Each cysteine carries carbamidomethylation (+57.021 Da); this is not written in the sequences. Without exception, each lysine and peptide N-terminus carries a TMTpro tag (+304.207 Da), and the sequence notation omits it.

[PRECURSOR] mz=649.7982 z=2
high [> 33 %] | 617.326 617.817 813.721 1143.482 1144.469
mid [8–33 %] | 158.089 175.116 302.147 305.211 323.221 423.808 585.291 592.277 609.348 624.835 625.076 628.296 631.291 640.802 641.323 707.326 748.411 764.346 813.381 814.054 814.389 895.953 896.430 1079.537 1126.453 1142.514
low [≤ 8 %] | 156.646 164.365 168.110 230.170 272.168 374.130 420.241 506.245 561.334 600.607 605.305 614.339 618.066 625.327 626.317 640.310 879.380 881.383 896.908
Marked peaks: [(175.116, "y(1)"), (302.147, "y(3)-NH3"), (420.241, "b(1)"), (592.277, "y(6)"), (640.802, "prec-H2O^2+"), (707.326, "b(4)"), (764.346, "y(8)"), (879.380, "y(9)")]
Leading candidate: DDGDAAMGSR
Estimated confidence: 0.90
Monoisotopic mass: 1297.5893 Da
Error: -5.7 ppm
Matched intensity: 17%
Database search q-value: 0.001
From protein: Enhancer of mRNA-decapping protein 4 (EDC4, Q6P2E9)
Residues: 928-937
Observed mass: 1297.582 Da
Order not shown by the fragments: G3-D4, A5-S9

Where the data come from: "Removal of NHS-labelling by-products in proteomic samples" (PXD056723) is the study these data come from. The study's record names Homo sapiens and Bos taurus. Recorded for this sample: strain: Expi293; material: cell line tryptic peptides; treatment: Tris quench. Enzymatic digestion was performed using trypsin. Fragmentation: HCD; instrument: Orbitrap Ascend.